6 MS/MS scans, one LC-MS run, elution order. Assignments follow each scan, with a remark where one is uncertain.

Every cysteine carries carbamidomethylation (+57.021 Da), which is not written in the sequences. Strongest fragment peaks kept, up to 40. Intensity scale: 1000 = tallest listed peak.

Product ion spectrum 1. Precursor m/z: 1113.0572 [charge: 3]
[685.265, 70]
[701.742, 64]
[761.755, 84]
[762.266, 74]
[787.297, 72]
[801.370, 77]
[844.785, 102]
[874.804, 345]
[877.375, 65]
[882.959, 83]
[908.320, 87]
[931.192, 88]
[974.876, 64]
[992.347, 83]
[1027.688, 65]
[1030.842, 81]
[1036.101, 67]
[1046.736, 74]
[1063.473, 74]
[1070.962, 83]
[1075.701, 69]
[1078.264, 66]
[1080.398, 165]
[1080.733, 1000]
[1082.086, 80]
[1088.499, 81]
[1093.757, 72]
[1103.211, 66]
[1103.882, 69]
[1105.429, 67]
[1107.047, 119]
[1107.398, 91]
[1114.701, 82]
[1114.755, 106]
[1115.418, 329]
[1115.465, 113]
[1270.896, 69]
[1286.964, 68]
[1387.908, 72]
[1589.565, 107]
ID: CPAPGDTQHS[+79.9663]EEAEPEPSQEAES[+79.9663]GS[+79.9663]WER (prob. 15%); CPAPGDT[+79.9663]QHSEEAEPEPSQEAES[+79.9663]GS[+79.9663]WER (prob. 10%); CPAPGDTQHS[+79.9663]EEAEPEPS[+79.9663]QEAES[+79.9663]GSWER (prob. 10%); CPAPGDTQHS[+79.9663]EEAEPEPS[+79.9663]QEAESGS[+79.9663]WER (prob. 10%)
Assigned peaks under the best match:
[685.265, 70] (?)
[701.742, 64] (?)
[761.755, 84] (y12(2+))
[762.266, 74] (?)
[787.297, 72] (?)
[801.370, 77] (?)
[844.785, 102] (?)
[874.804, 345] (y14(2+))
[877.375, 65] (?)
[882.959, 83] (?)
[908.320, 87] (b16(2+))
[931.192, 88] (?)
[974.876, 64] (?)
[992.347, 83] (?)
[1027.688, 65] (?)
[1030.842, 81] (y17-17(2+))
[1036.101, 67] (?)
[1046.736, 74] (?)
[1063.473, 74] (?)
[1070.962, 83] (?)
[1075.701, 69] (?)
[1078.264, 66] (?)
[1080.398, 165] (precursor-98(3+))
[1080.733, 1000] (?)
[1082.086, 80] (?)
[1088.499, 81] (?)
[1093.757, 72] (?)
[1103.211, 66] (?)
[1103.882, 69] (y18(2+))
[1105.429, 67] (?)
[1107.047, 119] (precursor-18(3+))
[1107.398, 91] (?)
[1114.701, 82] (?)
[1114.755, 106] (?)
[1115.418, 329] (?)
[1115.465, 113] (?)
[1270.896, 69] (?)
[1286.964, 68] (?)
[1387.908, 72] (?)
[1589.565, 107] (?)

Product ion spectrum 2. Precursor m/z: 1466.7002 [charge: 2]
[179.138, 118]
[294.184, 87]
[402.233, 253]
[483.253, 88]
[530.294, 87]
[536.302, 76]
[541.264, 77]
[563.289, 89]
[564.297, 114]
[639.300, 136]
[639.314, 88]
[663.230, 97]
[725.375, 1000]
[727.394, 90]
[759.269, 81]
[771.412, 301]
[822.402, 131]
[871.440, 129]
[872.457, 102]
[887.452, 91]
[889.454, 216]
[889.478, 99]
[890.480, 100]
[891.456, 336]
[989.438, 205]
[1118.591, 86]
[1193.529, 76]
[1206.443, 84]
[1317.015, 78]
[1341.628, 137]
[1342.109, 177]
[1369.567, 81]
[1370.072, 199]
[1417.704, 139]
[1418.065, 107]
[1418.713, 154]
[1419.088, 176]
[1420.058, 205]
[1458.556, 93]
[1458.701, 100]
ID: HLPASGPTQPPVVSSTNEGSPS[+79.9663]PPEPTGK (prob. 55%)
Assigned peaks:
[179.138, 118] (?)
[294.184, 87] (?)
[402.233, 253] (y4)
[483.253, 88] (?)
[530.294, 87] (?)
[536.302, 76] (?)
[541.264, 77] (?)
[563.289, 89] (b6)
[564.297, 114] (?)
[639.300, 136] (?)
[639.314, 88] (?)
[663.230, 97] (?)
[725.375, 1000] (y7)
[727.394, 90] (?)
[759.269, 81] (?)
[771.412, 301] (?)
[822.402, 131] (?)
[871.440, 129] (b9-18)
[872.457, 102] (?)
[887.452, 91] (?)
[889.454, 216] (b9)
[889.478, 99] (?)
[890.480, 100] (?)
[891.456, 336] (y9-98)
[989.438, 205] (y9)
[1118.591, 86] (?)
[1193.529, 76] (?)
[1206.443, 84] (?)
[1317.015, 78] (?)
[1341.628, 137] (y27(2+))
[1342.109, 177] (?)
[1369.567, 81] (?)
[1370.072, 199] (?)
[1417.704, 139] (precursor-98(2+))
[1418.065, 107] (?)
[1418.713, 154] (?)
[1419.088, 176] (?)
[1420.058, 205] (?)
[1458.556, 93] (?)
[1458.701, 100] (?)

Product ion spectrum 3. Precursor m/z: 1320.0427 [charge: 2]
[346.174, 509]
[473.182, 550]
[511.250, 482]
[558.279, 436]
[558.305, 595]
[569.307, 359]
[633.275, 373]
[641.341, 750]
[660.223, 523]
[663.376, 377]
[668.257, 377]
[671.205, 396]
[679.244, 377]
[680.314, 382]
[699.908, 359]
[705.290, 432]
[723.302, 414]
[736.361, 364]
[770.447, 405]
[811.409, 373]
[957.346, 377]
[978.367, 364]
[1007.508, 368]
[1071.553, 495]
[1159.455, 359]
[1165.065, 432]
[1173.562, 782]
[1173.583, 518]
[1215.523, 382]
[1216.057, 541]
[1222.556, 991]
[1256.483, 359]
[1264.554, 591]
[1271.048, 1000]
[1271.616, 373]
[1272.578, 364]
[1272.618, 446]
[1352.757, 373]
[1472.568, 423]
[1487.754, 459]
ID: RS[+79.9663]QS[+79.9663]S[+79.9663]SQGDNPLAPGYLPPHYK (prob. 15%); RS[+79.9663]QS[+79.9663]SS[+79.9663]QGDNPLAPGYLPPHYK (prob. 15%); RS[+79.9663]QSS[+79.9663]S[+79.9663]QGDNPLAPGYLPPHYK (prob. 10%); RSQS[+79.9663]S[+79.9663]S[+79.9663]QGDNPLAPGYLPPHYK (prob. 10%)
Assigned peaks under the best match:
[346.174, 509] (?)
[473.182, 550] (?)
[511.250, 482] (?)
[558.279, 436] (?)
[558.305, 595] (?)
[569.307, 359] (?)
[633.275, 373] (?)
[641.341, 750] (y5)
[660.223, 523] (?)
[663.376, 377] (?)
[668.257, 377] (?)
[671.205, 396] (?)
[679.244, 377] (?)
[680.314, 382] (?)
[699.908, 359] (?)
[705.290, 432] (?)
[723.302, 414] (?)
[736.361, 364] (?)
[770.447, 405] (?)
[811.409, 373] (y15-17(2+))
[957.346, 377] (?)
[978.367, 364] (?)
[1007.508, 368] (?)
[1071.553, 495] (y9)
[1159.455, 359] (?)
[1165.065, 432] (?)
[1173.562, 782] (?)
[1173.583, 518] (?)
[1215.523, 382] (?)
[1216.057, 541] (?)
[1222.556, 991] (?)
[1256.483, 359] (?)
[1264.554, 591] (?)
[1271.048, 1000] (precursor-98(2+))
[1271.616, 373] (?)
[1272.578, 364] (?)
[1272.618, 446] (?)
[1352.757, 373] (y12)
[1472.568, 423] (?)
[1487.754, 459] (?)

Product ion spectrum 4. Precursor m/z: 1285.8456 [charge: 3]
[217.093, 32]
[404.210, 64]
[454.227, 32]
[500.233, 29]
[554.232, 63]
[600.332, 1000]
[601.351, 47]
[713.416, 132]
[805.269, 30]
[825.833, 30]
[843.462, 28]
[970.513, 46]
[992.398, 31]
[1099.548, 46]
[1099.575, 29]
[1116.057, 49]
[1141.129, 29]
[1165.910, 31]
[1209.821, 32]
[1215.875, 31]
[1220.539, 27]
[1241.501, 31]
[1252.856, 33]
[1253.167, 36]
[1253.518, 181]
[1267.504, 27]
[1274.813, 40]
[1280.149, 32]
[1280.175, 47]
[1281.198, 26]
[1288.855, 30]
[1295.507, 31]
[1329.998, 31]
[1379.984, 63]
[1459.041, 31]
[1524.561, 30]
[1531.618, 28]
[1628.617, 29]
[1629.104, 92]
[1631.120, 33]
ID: N[+0.9840]GFPHPEPDCNPS[+79.9663]EAASEESNS[+79.9663]EIEQEIPVEQK (prob. 90%)
Formula: C154H233N41O69P2S | Precursor mass error: -0.8 ppm
Assigned peaks:
[217.093, 32] (?)
[404.210, 64] (y3)
[454.227, 32] (int. PVEQ)
[500.233, 29] (int. EIEQ)
[554.232, 63] (b5)
[600.332, 1000] (y5)
[601.351, 47] (?)
[713.416, 132] (y6)
[805.269, 30] (?)
[825.833, 30] (?)
[843.462, 28] (?)
[970.513, 46] (y8)
[992.398, 31] (b9)
[1099.548, 46] (?)
[1099.575, 29] (y9)
[1116.057, 49] (?)
[1141.129, 29] (?)
[1165.910, 31] (b21-17(2+))
[1209.821, 32] (?)
[1215.875, 31] (?)
[1220.539, 27] (?)
[1241.501, 31] (?)
[1252.856, 33] (?)
[1253.167, 36] (precursor-98(3+))
[1253.518, 181] (?)
[1267.504, 27] (?)
[1274.813, 40] (?)
[1280.149, 32] (?)
[1280.175, 47] (precursor-17(3+))
[1281.198, 26] (?)
[1288.855, 30] (?)
[1295.507, 31] (y22(2+))
[1329.998, 31] (b24-98(2+))
[1379.984, 63] (?)
[1459.041, 31] (?)
[1524.561, 30] (?)
[1531.618, 28] (?)
[1628.617, 29] (b28(2+))
[1629.104, 92] (?)
[1631.120, 33] (?)

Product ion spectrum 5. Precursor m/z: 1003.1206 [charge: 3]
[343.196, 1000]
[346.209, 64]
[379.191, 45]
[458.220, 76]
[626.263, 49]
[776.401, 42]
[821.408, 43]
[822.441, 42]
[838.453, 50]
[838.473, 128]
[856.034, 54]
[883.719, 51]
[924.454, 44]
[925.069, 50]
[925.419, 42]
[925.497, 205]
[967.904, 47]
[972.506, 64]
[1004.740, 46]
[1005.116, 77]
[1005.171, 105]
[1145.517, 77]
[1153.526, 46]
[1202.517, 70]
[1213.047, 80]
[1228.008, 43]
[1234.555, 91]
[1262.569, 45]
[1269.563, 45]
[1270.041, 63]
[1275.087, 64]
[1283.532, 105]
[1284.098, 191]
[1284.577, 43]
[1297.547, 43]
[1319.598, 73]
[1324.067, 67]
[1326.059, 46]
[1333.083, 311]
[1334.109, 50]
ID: TLENPVLASPPKEDEDGAS[+79.9663]EENYVPVQ (prob. 50%); TLENPVLASPPKEDEDGASEENY[+79.9663]VPVQ (prob. 5%)
Assigned peaks under the best match:
[343.196, 1000] (y3)
[346.209, 64] (?)
[379.191, 45] (?)
[458.220, 76] (b4)
[626.263, 49] (?)
[776.401, 42] (?)
[821.408, 43] (?)
[822.441, 42] (?)
[838.453, 50] (?)
[838.473, 128] (b8)
[856.034, 54] (?)
[883.719, 51] (?)
[924.454, 44] (?)
[925.069, 50] (?)
[925.419, 42] (?)
[925.497, 205] (b9)
[967.904, 47] (?)
[972.506, 64] (?)
[1004.740, 46] (?)
[1005.116, 77] (?)
[1005.171, 105] (?)
[1145.517, 77] (?)
[1153.526, 46] (?)
[1202.517, 70] (?)
[1213.047, 80] (?)
[1228.008, 43] (?)
[1234.555, 91] (b23-98(2+))
[1262.569, 45] (?)
[1269.563, 45] (?)
[1270.041, 63] (?)
[1275.087, 64] (?)
[1283.532, 105] (b23(2+))
[1284.098, 191] (b24-98(2+))
[1284.577, 43] (?)
[1297.547, 43] (?)
[1319.598, 73] (?)
[1324.067, 67] (b24-18(2+))
[1326.059, 46] (?)
[1333.083, 311] (b24(2+))
[1334.109, 50] (?)

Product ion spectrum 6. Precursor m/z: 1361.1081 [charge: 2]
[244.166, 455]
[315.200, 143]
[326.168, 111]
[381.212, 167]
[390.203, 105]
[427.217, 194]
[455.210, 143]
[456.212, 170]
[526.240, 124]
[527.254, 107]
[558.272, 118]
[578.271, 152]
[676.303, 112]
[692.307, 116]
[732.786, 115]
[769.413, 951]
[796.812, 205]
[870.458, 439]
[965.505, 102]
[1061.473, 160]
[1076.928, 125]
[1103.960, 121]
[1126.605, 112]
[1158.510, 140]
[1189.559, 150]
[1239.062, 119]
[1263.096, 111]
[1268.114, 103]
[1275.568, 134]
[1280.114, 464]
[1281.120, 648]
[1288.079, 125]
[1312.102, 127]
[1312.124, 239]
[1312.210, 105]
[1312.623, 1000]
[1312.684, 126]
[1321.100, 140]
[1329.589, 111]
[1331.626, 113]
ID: M[+15.9949]VGS[+79.9663]YGPRPEEYEFLTPVEEAPK (prob. 55%)
Assigned peaks:
[244.166, 455] (y2)
[315.200, 143] (y3)
[326.168, 111] (?)
[381.212, 167] (?)
[390.203, 105] (int. EFL)
[427.217, 194] (y4-17)
[455.210, 143] (?)
[456.212, 170] (?)
[526.240, 124] (?)
[527.254, 107] (?)
[558.272, 118] (?)
[578.271, 152] (?)
[676.303, 112] (?)
[692.307, 116] (?)
[732.786, 115] (?)
[769.413, 951] (y7)
[796.812, 205] (?)
[870.458, 439] (y8)
[965.505, 102] (?)
[1061.473, 160] (?)
[1076.928, 125] (?)
[1103.960, 121] (?)
[1126.605, 112] (?)
[1158.510, 140] (?)
[1189.559, 150] (?)
[1239.062, 119] (b22-98(2+))
[1263.096, 111] (?)
[1268.114, 103] (?)
[1275.568, 134] (?)
[1280.114, 464] (?)
[1281.120, 648] (?)
[1288.079, 125] (b22(2+))
[1312.102, 127] (?)
[1312.124, 239] (precursor-98(2+))
[1312.210, 105] (?)
[1312.623, 1000] (?)
[1312.684, 126] (?)
[1321.100, 140] (?)
[1329.589, 111] (?)
[1331.626, 113] (?)

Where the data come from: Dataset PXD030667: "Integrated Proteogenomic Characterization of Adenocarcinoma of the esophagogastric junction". Sample: Homo sapiens. The peptides come from proteins digested with trypsin. Source instrument: autoflex.